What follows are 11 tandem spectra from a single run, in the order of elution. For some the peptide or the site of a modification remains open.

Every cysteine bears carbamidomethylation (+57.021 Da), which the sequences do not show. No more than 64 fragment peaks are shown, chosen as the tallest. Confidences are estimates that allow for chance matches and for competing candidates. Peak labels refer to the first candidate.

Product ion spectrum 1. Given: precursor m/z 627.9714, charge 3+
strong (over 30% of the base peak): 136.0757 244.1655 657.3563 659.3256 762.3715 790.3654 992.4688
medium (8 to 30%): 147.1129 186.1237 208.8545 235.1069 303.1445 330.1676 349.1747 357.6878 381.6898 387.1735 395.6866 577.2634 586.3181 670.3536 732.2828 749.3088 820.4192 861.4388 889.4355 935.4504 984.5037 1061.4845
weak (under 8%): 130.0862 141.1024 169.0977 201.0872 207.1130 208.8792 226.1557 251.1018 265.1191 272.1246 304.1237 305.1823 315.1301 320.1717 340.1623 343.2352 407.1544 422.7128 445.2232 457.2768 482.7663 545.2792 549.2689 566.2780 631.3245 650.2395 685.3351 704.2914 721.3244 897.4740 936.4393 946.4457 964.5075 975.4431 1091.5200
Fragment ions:
147.1129 → y1 +K
244.1655 → y2 +P
343.2352 → y3 +V
457.2768 → y4 +N
586.3181 → y5 +E
657.3563 → y6 +A
820.4192 → y7 +Y
935.4504 → y8 +D
992.4688 → y9 +G
320.1717 → b2 +YR
545.2792 → b5 +PAG
659.3256 → b6 +N
330.1676 → b6++
790.3654 → b7 +M
395.6866 → b7++
889.4355 → b8 +V
445.2232 → b8++
1061.4845 → b10 +GD
130.0862 → y1-NH3
226.1557 → y2-H2O
975.4431 → y9-NH3
303.1445 → b2-NH3
387.1735 → b7-NH3++
762.3715 → a7
861.4388 → a8
141.1024 → internal-PA-CO
169.0977 → internal-PA
201.0872 → internal-AE
207.1130 → internal-YA-CO
235.1069 → internal-YA
272.1246 → internal-VGD
315.1301 → internal-AEN
340.1623 → internal-PAGN
407.1544 → internal-GDYA
136.0757 → imm(Y)
Best match: YRPAGNMVGDYAENVPK with an M+1 precursor [99%]

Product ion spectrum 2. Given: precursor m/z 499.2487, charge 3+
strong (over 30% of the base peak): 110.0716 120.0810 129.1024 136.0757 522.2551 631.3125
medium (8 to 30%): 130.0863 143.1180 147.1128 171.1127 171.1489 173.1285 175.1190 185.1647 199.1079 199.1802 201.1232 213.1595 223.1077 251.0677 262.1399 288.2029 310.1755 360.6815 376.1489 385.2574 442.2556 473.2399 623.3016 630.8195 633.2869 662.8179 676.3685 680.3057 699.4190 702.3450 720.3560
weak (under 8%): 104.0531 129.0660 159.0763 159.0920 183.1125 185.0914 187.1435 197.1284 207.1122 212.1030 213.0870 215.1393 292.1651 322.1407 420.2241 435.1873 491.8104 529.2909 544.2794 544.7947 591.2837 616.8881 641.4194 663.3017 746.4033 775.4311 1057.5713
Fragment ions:
147.1128 → y1 +K
310.1755 → y2 +Y
473.2399 → y3 +Y
544.2794 → y4 +A
631.3125 → y5 +S
702.3450 → y6 +A
292.1651 → b2 +YK
680.3057 → b5 +MQE
129.1024 → y1-H2O
130.0863 → y1-NH3
322.1407 → internal-SAY
104.0531 → imm(M)
136.0757 → imm(Y)
Best match: YKMQELASAYYK with an M+1 precursor [99%]

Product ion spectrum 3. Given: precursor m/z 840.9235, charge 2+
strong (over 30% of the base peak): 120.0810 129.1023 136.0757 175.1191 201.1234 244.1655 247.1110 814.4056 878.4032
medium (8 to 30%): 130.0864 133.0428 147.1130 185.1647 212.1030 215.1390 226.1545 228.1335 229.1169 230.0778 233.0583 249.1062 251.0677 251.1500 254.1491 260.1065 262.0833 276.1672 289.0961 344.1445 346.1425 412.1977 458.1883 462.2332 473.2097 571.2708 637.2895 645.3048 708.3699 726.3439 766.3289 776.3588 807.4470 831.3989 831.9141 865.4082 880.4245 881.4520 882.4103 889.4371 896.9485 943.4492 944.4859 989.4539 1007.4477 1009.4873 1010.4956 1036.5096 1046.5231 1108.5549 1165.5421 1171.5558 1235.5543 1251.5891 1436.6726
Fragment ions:
147.1130 → y1 +K
244.1655 → y2 +P
1009.4873 → y9
1108.5549 → y10 +V
229.1169 → b2 +DL
344.1445 → b3 +D
458.1883 → b4 +N
571.2708 → b5 +I
129.1023 → y1-H2O
130.0864 → y1-NH3
226.1545 → y2-H2O
201.1234 → a2
831.3989 → precursor-NH3++
1010.4956 → y9 iso1
Best match: DLDNIVEGEVHVDPK with an M+2 precursor [99%]

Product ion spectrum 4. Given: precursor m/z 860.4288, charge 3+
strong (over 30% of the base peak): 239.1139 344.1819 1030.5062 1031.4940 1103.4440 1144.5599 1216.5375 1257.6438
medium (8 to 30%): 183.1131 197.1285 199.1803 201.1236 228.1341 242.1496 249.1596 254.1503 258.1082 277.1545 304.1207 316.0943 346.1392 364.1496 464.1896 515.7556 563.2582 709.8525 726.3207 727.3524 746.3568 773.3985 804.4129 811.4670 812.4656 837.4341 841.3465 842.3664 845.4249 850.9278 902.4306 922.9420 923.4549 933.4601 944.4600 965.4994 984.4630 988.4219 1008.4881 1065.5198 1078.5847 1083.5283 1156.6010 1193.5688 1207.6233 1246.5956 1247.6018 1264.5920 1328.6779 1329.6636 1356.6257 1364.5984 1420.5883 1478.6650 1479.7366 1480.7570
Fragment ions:
804.4129 → y8
933.4601 → y9 +E
1030.5062 → y10 +P
515.7556 → y10++
1193.5688 → y11 +Y
1264.5920 → y12 +A
201.1236 → b2 +VT
944.4600 → b10
1246.5956 → y12-H2O
183.1131 → b2-H2O
254.1503 → b3-H2O
727.3524 → b8-H2O
242.1496 → internal-ALG
346.1392 → internal-EAY-H2O
364.1496 → internal-EAY
1247.6018 → y12-H2O iso1
Best match: VTALGSESAQLQEAYPESADEIAAK with an M+1 precursor [90%]

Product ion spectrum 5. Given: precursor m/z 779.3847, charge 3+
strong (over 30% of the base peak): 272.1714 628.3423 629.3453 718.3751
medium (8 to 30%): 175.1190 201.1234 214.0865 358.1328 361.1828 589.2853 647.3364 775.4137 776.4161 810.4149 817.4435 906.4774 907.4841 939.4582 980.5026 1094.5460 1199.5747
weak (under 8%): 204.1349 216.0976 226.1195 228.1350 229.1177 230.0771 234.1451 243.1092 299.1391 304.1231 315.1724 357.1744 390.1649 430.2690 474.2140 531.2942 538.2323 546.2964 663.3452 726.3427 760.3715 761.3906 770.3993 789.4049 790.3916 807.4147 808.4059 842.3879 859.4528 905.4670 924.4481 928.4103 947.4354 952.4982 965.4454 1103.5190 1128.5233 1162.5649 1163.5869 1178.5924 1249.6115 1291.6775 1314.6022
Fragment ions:
204.1349 → y2 +GK
546.2964 → y5 +NEV
647.3364 → y6 +T
718.3751 → y7 +A
817.4435 → y8 +V
980.5026 → y9 +Y
1094.5460 → y10 +N
538.2323 → b4
965.4454 → b9
1128.5233 → b10 +Y
315.1724 → y6-H2O++
226.1195 → b2-H2O
947.4354 → b9-H2O
474.2140 → b9-H2O++
Best match: DKM(ox)FPAGTTYLNYVATNEVGK with an M+1 precursor [98%]

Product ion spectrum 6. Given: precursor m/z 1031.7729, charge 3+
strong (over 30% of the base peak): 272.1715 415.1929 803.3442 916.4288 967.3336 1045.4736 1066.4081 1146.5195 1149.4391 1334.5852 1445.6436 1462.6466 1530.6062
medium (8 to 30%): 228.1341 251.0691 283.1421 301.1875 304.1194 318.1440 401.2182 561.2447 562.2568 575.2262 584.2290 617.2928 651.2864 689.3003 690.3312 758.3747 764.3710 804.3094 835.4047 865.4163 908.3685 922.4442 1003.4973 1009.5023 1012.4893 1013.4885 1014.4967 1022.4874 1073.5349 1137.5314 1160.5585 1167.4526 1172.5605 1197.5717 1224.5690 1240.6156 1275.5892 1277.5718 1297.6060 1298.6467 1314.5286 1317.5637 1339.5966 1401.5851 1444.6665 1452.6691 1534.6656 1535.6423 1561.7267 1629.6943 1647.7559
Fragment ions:
272.1715 → y2 +PR
401.2182 → y3 +E
561.2447 → y4 +C
689.3003 → y5 +Q
803.3442 → y6 +N
916.4288 → y7 +L
1045.4736 → y8 +E
1146.5195 → y9 +T
1277.5718 → y10 +M
1334.5852 → y11 +G
1462.6466 → y12 +Q
1561.7267 → y13 +V
967.3336 → b8
1066.4081 → b9 +V
1167.4526 → b10 +T
584.2290 → b10++
1314.5286 → b11 +F
1401.5851 → b12 +S
1530.6062 → b13 +E
1629.6943 → b14 +V
1317.5637 → y11-NH3
1445.6436 → y12-NH3
1149.4391 → b10-H2O
575.2262 → b10-H2O++
228.1341 → internal-VQ
Best match: HGYESDDYVTFSEVQGMTELNQCEPR with an M+2 precursor [99%]

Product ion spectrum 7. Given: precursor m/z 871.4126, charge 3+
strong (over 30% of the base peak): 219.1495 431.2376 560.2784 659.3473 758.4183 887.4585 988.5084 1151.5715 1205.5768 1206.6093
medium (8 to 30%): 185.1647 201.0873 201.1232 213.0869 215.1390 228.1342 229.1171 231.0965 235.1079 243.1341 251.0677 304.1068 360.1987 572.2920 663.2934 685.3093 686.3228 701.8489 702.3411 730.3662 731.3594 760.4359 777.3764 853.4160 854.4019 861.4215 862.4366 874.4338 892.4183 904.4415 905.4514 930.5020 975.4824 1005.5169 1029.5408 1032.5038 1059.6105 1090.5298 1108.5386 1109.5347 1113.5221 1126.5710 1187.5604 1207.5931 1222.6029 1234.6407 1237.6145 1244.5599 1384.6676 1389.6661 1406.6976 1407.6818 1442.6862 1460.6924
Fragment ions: no ion series assigned
Best match: none found

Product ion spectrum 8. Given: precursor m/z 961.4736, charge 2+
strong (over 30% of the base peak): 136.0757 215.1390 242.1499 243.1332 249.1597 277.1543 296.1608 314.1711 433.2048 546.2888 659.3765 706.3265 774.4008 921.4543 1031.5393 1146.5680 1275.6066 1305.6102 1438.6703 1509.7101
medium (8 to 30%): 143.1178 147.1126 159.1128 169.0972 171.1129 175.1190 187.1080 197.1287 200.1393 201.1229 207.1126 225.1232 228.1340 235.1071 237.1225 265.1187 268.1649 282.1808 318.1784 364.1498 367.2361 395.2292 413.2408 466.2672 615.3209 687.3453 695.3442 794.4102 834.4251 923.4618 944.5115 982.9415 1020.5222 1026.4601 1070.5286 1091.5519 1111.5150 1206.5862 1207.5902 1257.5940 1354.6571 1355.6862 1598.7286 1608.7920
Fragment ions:
175.1190 → y1 +R
687.3453 → y7
1305.6102 → y13
615.3209 → b6
1031.5393 → b10
Best match: GEFPALPFTASDSGSPSPR with an M+2 precursor [35%]; else something else [65%]

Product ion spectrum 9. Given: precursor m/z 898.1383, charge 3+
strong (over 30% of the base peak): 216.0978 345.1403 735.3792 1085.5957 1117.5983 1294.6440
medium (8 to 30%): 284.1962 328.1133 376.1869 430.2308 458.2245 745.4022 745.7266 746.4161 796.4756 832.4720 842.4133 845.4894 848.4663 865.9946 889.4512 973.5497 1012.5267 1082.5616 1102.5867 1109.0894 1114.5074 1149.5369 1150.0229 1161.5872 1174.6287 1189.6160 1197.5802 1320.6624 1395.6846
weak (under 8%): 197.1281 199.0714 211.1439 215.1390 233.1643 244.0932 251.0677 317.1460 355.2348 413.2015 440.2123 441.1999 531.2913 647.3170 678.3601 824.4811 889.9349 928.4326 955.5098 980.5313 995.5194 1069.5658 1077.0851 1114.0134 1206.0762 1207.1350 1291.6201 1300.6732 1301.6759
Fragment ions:
796.4756 → y7
832.4720 → y15++
955.5098 → y17++ +DM
1012.5267 → y18++ +N
1117.5983 → y20++ +PL
216.0978 → b2 +TN
345.1403 → b3 +E
458.2245 → b4 +I
980.5313 → y18-CH4SO++
1085.5957 → y20-CH4SO++
1109.0894 → y20-NH3++
199.0714 → b2-NH3
328.1133 → b3-NH3
440.2123 → b4-H2O
441.1999 → b4-NH3
317.1460 → a3
430.2308 → a4
284.1962 → internal-AVL
Best match: TNEIPLNDMPSM(ox)RPAVLPLPSINR with an M+1 precursor [55%]; else TNEIPLNDM(ox)PSMRPAVLPLPSINR with an M+1 precursor [25%]; else something else [20%]
These differ only in where the modification sits.

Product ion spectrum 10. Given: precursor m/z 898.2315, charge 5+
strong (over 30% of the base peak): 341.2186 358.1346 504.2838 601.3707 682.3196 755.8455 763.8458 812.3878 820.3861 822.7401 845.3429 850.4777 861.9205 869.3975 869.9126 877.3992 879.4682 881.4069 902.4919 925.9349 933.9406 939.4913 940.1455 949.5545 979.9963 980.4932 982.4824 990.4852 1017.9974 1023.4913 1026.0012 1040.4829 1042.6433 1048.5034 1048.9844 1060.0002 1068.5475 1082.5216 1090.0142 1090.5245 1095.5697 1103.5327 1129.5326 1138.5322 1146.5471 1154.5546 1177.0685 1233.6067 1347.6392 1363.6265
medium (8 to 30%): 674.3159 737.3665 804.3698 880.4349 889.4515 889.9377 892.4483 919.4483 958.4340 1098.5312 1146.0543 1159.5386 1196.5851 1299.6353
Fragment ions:
1129.5326 → y9
1363.6265 → y11 +PH
682.3196 → y11++
877.3992 → y14++ +FEN
933.9406 → y15++ +I
990.4852 → y16++ +L
1026.0012 → y17++ +A
1090.5245 → y18++ +E
1154.5546 → y19++ +Q
755.8455 → b13++
812.3878 → b14++ +L
861.9205 → b15++ +V
1040.4829 → b18++ +NQD
1090.0142 → b19++ +V
1196.5851 → b31+++
881.4069 → y7-H2O
1299.6353 → y11-CH4SO
1146.0543 → y19-NH3++
358.1346 → internal-NQD
1146.5471 → y19-NH3++ iso1
Best match: DVTSHKPQMDELELVNQDVQEALIFENPHTEYTM(ox)EALR with an M+1 precursor [85%]; else something else [15%]

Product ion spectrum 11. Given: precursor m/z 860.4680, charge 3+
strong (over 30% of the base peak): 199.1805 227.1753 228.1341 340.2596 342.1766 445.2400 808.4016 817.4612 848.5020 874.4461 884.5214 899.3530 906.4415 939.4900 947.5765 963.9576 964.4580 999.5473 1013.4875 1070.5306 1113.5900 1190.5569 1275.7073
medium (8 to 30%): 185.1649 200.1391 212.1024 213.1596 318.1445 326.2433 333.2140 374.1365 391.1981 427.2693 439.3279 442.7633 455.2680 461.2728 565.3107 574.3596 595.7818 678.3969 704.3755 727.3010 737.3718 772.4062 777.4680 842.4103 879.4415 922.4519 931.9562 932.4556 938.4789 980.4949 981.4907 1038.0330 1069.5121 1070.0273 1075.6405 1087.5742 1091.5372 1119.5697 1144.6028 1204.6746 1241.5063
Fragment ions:
906.4415 → y15++
963.9576 → y16++ +D
1013.4875 → y17++ +V
1070.0273 → y18++ +L
1119.5697 → y19++ +V
227.1753 → b2 +LI
340.2596 → b3 +I
439.3279 → b4 +V
874.4461 → y15-CH4SO++
931.9562 → y16-CH4SO++
981.4907 → y17-CH4SO++
1038.0330 → y18-CH4SO++
199.1805 → a2
932.4556 → y16-CH4SO++ iso1
964.4580 → y16++ iso1
1070.5306 → y18++ iso1
Best match: LIIVLVDGPQDRDM(ox)ISYTPLFR with an M+2 precursor [85%]; else something else [15%]

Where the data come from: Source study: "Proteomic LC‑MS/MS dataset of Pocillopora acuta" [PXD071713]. The origin of the sample is Pocillopora acuta. The study asks which coral proteins change at the onset of metamorphosis, from swimming planula to the metamorphosis-committed settler (stage 4). Pools of larvae from distinct brooding Pocillopora acuta parent colonies were sampled at both stages to consider maternal carry-over effects. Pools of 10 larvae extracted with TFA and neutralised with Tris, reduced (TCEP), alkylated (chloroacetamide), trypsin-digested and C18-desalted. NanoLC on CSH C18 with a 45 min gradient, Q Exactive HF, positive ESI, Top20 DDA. Sample conditions: material: whole larvae (pool of 10); time: planula larva. Proteins were digested with trypsin. Instrument: Q Exactive HF (fragmentation by HCD).